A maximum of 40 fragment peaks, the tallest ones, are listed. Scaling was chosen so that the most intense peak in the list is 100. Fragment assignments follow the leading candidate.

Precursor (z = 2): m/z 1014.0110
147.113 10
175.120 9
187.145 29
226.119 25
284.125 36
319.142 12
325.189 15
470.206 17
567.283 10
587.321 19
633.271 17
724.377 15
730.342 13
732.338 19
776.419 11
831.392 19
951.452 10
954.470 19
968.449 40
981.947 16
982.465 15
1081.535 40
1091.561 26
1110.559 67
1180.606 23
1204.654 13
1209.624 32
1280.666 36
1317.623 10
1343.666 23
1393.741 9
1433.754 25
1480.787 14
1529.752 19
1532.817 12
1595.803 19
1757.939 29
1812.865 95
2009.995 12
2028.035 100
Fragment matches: 175.12: y1 | 319.14: b3 | 587.32: y5 | 724.38: y6 | 730.34: b7-NH3 | 954.47: y8 | 1110.56: y10 | 1209.62: y11 | 1280.67: y12 | 1393.74: y13 | 1480.79: y14 | 1595.80: y15
Candidate: GFNIDSLAVGVTEHPDISR - 99%
Modifications: none
Formula: C88H139N25O30
Theoretical neutral mass: 2026.0120 Da
Error: -2.2 ppm
Intensity explained: 27%
Cleavages seen: 11 of 18
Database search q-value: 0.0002
Observed mass: 2026.007 Da

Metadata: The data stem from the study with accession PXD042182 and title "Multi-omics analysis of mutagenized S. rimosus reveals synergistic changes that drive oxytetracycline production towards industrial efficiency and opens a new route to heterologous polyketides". Species sampled: Streptomyces rimosus subsp. rimosus. Sample conditions: material: cells. Proteolysis: trypsin. Acquisition instrument: Q Exactive HF. Multiply charged fragments may be listed at their singly charged m/z, since the data were charge-deconvoluted.